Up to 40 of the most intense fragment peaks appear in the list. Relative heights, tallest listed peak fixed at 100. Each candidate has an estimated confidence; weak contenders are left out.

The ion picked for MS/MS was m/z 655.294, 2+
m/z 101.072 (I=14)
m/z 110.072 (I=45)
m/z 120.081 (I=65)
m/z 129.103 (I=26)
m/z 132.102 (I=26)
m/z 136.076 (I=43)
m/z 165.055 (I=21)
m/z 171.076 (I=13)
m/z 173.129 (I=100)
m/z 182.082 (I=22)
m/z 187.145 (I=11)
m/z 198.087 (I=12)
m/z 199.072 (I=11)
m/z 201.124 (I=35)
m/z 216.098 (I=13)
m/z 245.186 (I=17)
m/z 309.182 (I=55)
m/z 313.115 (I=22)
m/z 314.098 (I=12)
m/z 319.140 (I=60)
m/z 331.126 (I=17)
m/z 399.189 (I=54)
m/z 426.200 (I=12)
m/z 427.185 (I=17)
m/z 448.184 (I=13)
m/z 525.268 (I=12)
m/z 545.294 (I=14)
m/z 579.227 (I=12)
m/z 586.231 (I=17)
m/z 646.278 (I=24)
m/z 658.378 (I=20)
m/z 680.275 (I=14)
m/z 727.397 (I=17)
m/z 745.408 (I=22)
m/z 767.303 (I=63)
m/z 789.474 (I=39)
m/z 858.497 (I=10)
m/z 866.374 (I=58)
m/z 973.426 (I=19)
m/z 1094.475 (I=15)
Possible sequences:
1) QSDIVSTMEHY: almost certain, 99%
Modifications: none
Calculated mass: 1308.5656 Da
Matched intensity: 46%
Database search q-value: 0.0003
Protein match: CST complex subunit STN1 (STN1, Q9H668)
Position in protein: 354-364
Precursor neutral mass: 1308.573 Da
Residues the ladder does not order: Q1-S2
Peak assignments: 767.303 [y(6)], 319.140 [y(2)], 866.374 [y(7)], 110.072 [imm(H)], 136.076 [imm(Y)], 182.082 [y(1)], 313.115 [b(3)-H2O], 973.426 [b(9)-H2O], 331.126 [b(3)], 427.185 [b(4)-NH3], 1094.475 [y(9)], 101.072 [a(1)], 680.275 [y(5)], 216.098 [b(2)], 448.184 [y(3)], 525.268 [b(5)-H2O], 198.087 [b(2)-H2O], 314.098 [b(3)-NH3], 579.227 [y(4)], 426.200 [b(4)-H2O], 199.072 [b(2)-NH3]

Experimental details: Source species: Homo sapiens. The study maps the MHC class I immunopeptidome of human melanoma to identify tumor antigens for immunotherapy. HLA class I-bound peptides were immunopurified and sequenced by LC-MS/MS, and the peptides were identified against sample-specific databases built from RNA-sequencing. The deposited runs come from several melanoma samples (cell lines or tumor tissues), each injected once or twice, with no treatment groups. Sample conditions: extract: MHC class I immunoprecipitated peptides. Which protease was used? None; the peptides were measured undigested. Instrument = orbitrap.